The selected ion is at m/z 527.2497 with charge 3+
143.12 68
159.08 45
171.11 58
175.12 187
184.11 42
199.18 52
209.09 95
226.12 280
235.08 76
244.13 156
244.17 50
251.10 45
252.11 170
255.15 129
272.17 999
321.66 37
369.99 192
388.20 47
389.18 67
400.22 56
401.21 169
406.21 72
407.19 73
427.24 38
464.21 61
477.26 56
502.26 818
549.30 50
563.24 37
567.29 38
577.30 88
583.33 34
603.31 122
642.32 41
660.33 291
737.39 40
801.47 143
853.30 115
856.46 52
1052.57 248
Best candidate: DKYGINDNGTTEPR - 99%
Modified residues: none
Theoretical neutral mass: 1578.7274 Da
Precursor error: -0.1 ppm
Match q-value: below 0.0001
Measured neutral mass: 1578.727 Da
Ion assignments:
272.17 → y(2)+
502.26 → y(4)+
660.33 → y(6)+
226.12 → b(2)-H2O+
175.12 → y(1)+
401.21 → y(3)+
244.13 → b(2)+
255.15 → y(2)-NH3+
603.31 → y(5)+
577.30 → b(5)+
407.19 → b(3)+
143.12 → int. GI-CO
389.18 → b(3)-H2O+
464.21 → b(4)+
171.11 → int. GI
549.30 → a(5)+
159.08 → int. GT
642.32 → y(6)-H2O+
321.66 → y(6)-H2O++

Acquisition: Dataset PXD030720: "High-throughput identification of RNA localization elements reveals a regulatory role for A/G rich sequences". Sample from Mus musculus. The sample: material: RNA pull-down eluate from differentiated neuronal cell lysate; extract: desthiobiotinylated RNA affinity purification. Protein cleavage by trypsin. Instrument of acquisition: Q Exactive HF. Processing: isotope clusters collapsed and converted to charge 1; other peaks left as measured.